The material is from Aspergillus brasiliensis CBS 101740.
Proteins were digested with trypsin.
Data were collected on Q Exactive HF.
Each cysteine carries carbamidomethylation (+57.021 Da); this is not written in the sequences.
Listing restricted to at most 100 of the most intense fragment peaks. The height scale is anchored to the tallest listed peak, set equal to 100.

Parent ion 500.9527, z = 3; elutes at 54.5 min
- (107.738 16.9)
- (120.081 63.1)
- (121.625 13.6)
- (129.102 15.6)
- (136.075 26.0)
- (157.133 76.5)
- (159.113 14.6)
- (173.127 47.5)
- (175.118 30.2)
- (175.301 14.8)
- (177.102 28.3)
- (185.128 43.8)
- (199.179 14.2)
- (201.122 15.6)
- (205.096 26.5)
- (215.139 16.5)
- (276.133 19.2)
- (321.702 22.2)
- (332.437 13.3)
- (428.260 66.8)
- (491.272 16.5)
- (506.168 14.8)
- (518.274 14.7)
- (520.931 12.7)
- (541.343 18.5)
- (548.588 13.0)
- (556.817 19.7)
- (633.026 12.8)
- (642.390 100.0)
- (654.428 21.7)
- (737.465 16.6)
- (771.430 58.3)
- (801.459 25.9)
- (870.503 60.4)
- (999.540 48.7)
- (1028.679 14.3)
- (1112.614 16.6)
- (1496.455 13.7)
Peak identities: 120.081 (imm. F), 157.133 (a2), 175.118 (y1), 177.102 (internal-GF-CO), 185.128 (b2), 205.096 (internal-GF), 276.133 (internal-AGF), 321.702 (y5++), 491.272 (y8-H2O++), 556.817 (y9++), 642.390 (y5), 771.430 (y6), 870.503 (y7), 999.540 (y8), 1112.614 (y9)
Proposed sequence: LAGFLEVEPEKLR
Match probability: 99%
Explained intensity: 58%
Bonds covered: 7 of 12
Protein match: Eukaryotic translation initiation factor 3 subunit L (ASPBRDRAFT_65600, A0A1L9UJP0)
Protein positions: 401-413
Residues whose order the peaks leave open: L1-A2, G3-F4, P9-L12
Probably co-isolated: SIM(ox)LLPVGR (2+, m/z 501.29): 201.122 (b2), 428.260 (y4), 541.343 (y5), 654.428 (y6), 801.459 (y7)